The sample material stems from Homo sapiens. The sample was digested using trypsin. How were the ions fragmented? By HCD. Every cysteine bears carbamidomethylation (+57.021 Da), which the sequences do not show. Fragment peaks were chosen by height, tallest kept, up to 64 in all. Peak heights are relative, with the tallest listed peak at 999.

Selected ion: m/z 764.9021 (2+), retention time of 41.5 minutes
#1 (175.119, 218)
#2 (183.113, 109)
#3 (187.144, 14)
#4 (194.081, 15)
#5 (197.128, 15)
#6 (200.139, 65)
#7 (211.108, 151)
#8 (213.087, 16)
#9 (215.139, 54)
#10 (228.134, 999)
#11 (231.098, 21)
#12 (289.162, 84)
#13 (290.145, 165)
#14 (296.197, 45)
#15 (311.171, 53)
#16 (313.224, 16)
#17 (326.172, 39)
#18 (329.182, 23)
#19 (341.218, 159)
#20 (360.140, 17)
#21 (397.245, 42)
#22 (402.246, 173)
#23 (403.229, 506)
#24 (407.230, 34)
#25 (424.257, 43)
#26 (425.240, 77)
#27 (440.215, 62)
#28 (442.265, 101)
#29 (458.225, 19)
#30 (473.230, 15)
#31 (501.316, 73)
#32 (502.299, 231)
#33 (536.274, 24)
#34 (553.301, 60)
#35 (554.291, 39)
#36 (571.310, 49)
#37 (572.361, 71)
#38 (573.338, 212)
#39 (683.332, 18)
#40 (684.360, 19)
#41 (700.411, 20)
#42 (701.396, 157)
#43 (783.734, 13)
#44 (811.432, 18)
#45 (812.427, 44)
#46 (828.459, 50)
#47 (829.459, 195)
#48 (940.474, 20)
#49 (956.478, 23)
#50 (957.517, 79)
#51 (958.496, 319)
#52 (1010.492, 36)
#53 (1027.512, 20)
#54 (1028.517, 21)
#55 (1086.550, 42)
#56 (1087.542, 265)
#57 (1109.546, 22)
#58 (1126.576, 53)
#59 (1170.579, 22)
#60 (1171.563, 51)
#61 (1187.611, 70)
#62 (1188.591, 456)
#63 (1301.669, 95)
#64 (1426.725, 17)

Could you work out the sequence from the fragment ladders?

The precursor, m/z 764.9021 with charge state 2+, has neutral mass 1527.790 Da.

y ladder (C-terminus first), start = water + proton (19.018):
y1 175.119: +156.101 = R
y2 290.145: +115.026 = maybe D
y3 403.229: +113.084 = L/I
y4 502.299: +99.070 = V
y5 573.338: +71.039 = A
y6 701.396: +128.058 = Q
y7 829.459: +128.063 = Q
y8 958.496: +129.037 = E
y9 1087.542: +129.046 = E
y10 1188.591: +101.049 = T
y11 1301.669: +113.078 = L/I
What remains between the final y ion and the whole peptide (MH+)? 227.13 = possibly A + R, or L/I + N, or Q + V

b series (read from the N-terminus; start 1.007, a proton):
b2 228.134: +227.127 = possibly A + R, or L/I + N, or Q + V
b3 341.218: +113.084 = L/I
b4 442.265: +101.047 = T
b5 571.310: +129.045 = E
b 956.478: +385.168 = a gap of unknown composition
b 1027.512: +71.034 = A
b 1126.576: +99.064 = V
(MH+ - H2O) less the final b ion: 384.21 = a gap of unknown composition

These singly charged ions give only part of the sequence: (227.127 Da)LTEEQQAVL(115.026 Da)R. Read L as L or I.

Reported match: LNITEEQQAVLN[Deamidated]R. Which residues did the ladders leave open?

- LN: calculated 227.127, observed 227.127
- N[Deamidated]: calculated 115.027, observed 115.026
Total: 1527.789 Da calculated, 1527.790 Da from the precursor.

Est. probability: 98%
Annotation: 175.119: y1; 187.144: int IT-CO; 197.128: int IT-H2O; 200.139: a2; 211.108: b2-NH3; 213.087: int TE-H2O; 215.139: int IT; 228.134: b2; 231.098: int TE; 290.145: y2; 311.171: int NIT-H2O; 313.224: a3; 329.182: int NIT; 341.218: b3; 360.140: int TEE; 403.229: y3; 424.257: b4-H2O; 425.240: b4-NH3; 442.265: b4; 458.225: int NITE; 502.299: y4; 553.301: b5-H2O; 554.291: b5-NH3; 571.310: b5; 573.338: y5; 683.332: b6-NH3; 684.360: y6-NH3; 701.396: y6; 812.427: y7-NH3; 829.459: y7; 940.474: y8-H2O; 956.478: b8; 958.496: y8; 1010.492: b9-NH3; 1027.512: b9; 1028.517: b9 iso1; 1087.542: y9; 1109.546: b10-NH3; 1126.576: b10; 1170.579: y10-H2O; 1171.563: y10-NH3; 1188.591: y10; 1301.669: y11